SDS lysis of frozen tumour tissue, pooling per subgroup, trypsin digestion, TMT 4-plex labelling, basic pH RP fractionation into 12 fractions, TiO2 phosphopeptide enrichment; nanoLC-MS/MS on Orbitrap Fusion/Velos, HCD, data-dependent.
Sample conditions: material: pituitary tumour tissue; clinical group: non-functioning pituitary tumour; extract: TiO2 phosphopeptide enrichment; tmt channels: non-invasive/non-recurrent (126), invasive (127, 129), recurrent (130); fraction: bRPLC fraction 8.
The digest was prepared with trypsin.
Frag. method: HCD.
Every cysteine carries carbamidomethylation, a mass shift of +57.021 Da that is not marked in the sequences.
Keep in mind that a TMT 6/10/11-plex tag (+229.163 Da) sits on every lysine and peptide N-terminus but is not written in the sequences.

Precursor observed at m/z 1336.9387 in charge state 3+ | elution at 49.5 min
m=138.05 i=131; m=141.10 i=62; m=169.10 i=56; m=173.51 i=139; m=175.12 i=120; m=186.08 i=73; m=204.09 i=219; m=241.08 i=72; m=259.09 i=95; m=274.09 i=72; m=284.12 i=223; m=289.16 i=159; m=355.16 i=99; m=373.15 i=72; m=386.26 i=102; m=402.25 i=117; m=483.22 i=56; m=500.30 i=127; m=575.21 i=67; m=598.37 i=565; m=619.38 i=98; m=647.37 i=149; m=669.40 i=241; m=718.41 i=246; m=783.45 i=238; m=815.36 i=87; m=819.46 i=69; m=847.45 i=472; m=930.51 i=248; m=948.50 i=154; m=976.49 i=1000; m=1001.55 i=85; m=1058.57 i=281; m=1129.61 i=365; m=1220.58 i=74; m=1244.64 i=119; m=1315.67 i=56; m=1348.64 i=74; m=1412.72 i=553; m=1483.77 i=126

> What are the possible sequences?
GVNFAEEPM[Oxidation]QSDSEDGEEEEAAPADAGAFNAPVINR
Confidence in the match: confident

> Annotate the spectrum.
141.10 internal AP-CO | 169.10 internal AP | 175.12 y1 | 241.08 internal EE-H2O | 259.09 internal EE | 284.12 internal PAD | 289.16 y2 | 355.16 internal APAD | 373.15 internal PM[Oxidation]Q | 386.26 b2 | 402.25 y3 | 483.22 internal PADAGA | 500.30 b3 | 575.21 internal PM[Oxidation]QSD | 598.37 y5 | 619.38 a4 | 647.37 b4 | 669.40 y6 | 718.41 b5 | 783.45 y7 | 819.46 a6 | 847.45 b6 | 930.51 y8 | 948.50 a7 | 976.49 b7 | 1001.55 y9 | 1058.57 y10 | 1129.61 y11 | 1220.58 b9 | 1244.64 y12 | 1315.67 y13 | 1348.64 b10 | 1412.72 y14 | 1483.77 y15

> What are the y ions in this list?
y1, y2, y3, y5, y6, y7, y8, y9, y10, y11, y12, y13, y14 and y15.

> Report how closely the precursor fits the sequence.
Calculated m/z 1336.9341 implies an error of +3.4 ppm.

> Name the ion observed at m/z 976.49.
Assignment for m/z 976.49: b7, i.e. the first 7 residues (GVNFAEE), charge 1+.

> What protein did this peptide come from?
cAMP-dependent protein kinase type II-beta regulatory subunit (PRKAR2B, P31323), residues 73 to 108.